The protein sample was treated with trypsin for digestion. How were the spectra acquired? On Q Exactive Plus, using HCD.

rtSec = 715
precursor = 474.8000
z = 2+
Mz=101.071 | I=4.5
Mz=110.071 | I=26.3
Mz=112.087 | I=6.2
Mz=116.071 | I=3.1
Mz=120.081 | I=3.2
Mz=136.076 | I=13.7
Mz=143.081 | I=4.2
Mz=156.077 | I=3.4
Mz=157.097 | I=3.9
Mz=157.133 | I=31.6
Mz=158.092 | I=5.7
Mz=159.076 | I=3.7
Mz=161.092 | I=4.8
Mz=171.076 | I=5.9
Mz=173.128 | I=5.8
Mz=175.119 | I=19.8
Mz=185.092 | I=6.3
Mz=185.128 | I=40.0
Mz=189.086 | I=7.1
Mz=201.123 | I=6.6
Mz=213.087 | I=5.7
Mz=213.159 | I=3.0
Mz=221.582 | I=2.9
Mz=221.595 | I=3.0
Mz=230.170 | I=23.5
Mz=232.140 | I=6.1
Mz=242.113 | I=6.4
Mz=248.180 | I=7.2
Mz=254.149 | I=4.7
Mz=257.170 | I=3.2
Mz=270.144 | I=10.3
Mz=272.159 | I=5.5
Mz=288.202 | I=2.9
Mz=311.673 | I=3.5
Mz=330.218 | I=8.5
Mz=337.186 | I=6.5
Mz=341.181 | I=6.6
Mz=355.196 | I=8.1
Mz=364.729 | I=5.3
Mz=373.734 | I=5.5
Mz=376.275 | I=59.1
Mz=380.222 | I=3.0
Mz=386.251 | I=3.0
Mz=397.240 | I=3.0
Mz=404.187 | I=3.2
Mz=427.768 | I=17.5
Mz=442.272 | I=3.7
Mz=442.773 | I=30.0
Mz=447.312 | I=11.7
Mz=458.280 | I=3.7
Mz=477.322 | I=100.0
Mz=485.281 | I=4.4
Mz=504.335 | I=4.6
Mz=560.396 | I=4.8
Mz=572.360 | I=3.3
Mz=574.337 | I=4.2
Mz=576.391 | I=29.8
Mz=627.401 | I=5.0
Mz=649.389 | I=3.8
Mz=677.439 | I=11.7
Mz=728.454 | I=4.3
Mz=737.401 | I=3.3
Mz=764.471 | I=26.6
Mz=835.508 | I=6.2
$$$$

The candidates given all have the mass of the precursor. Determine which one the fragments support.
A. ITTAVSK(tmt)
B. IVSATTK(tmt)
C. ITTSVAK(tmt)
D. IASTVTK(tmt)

D, sequence IASTVTK(tmt).

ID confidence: 99%
Labelled peaks:
376.275,y1
477.322,y2
576.391,y3
677.439,y4
764.471,y5
835.508,y6
185.128,b2
272.159,b3
330.218,y4-H2O²⁺
373.734,y5-H2O²⁺
254.149,b3-H2O
355.196,b4-H2O
157.133,a2
159.076,internal AS
161.092,internal ST-CO
171.076,internal ST-H2O
173.128,internal TV-CO
189.086,internal ST
201.123,internal TV
230.170,intact tag